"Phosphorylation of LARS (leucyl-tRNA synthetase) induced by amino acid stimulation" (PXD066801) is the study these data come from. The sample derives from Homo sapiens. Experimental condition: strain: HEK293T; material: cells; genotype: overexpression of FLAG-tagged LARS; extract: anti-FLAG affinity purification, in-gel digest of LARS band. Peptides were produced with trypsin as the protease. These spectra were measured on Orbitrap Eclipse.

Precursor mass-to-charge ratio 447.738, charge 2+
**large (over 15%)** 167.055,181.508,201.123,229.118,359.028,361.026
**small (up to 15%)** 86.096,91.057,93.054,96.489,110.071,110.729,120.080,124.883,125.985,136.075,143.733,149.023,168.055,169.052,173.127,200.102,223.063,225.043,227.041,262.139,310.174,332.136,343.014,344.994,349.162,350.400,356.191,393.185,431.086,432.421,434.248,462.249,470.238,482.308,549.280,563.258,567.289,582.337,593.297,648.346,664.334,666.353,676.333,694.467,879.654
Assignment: DLVPNHLS (0.99)
Mods: none | Molecular formula: C39H63N11O13 | Explained intensity: 23% | Bond coverage: 5 of 7 | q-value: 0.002 | Source protein: Leucine--tRNA ligase, cytoplasmic (LARS1, Q9P2J5) | Residues: 676-683 | Species: Homo sapiens | Residues the ladder does not order: D1-L2, L7-S8
Peak labels: 356.191 = y3, 470.238 = y4, 567.289 = y5, 666.353 = y6, 229.118 = b2, 676.333 = b6, 549.280 = y5-H2O, 648.346 = y6-H2O, 310.174 = b3-H2O, 201.123 = a2, 349.162 = int. PNH, 86.096 = L/I immonium, 110.071 = H immonium